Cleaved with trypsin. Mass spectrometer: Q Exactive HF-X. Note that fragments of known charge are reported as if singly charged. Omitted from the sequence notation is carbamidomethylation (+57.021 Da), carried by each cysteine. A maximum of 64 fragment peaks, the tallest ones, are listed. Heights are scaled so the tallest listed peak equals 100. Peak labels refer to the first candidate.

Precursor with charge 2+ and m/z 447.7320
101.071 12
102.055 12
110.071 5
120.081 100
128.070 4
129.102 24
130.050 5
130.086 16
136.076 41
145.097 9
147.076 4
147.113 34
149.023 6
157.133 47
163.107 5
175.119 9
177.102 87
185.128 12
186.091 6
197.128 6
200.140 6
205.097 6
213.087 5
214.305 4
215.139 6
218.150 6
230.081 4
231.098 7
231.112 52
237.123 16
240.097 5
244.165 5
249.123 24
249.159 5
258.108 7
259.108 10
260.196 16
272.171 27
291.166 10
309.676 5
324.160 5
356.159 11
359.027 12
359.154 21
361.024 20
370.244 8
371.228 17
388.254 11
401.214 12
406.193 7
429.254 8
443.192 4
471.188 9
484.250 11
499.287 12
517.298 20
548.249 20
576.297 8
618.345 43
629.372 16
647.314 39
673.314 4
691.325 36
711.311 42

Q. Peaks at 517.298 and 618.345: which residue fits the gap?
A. Difference 101.047, in line with threonine (T) (residue mass 101.048).

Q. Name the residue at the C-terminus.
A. Lysine, written K.

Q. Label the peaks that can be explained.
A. 101.071 [imm. Q]; 102.055 [a1]; 120.081 [imm. F]; 129.102 [y1-H2O]; 130.086 [y1-NH3]; 147.113 [y1]; 249.123 [a2]; 259.108 [b2-H2O]; 260.196 [y2]; 309.676 [y5++]; 359.154 [int TEQ]; 370.244 [y3-H2O]; 371.228 [y3-NH3]; 388.254 [y3]; 499.287 [y4-H2O]; 517.298 [y4]; 618.345 [y5]

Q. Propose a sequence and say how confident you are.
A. EFTEQLK [99%]

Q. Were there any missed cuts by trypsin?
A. No missed cleavages.

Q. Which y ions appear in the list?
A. y1, y2, y3, y4 and y5.

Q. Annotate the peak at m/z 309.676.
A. What appears at m/z 309.676 is y5++, namely the last 5 residues (TEQLK), charge 2+.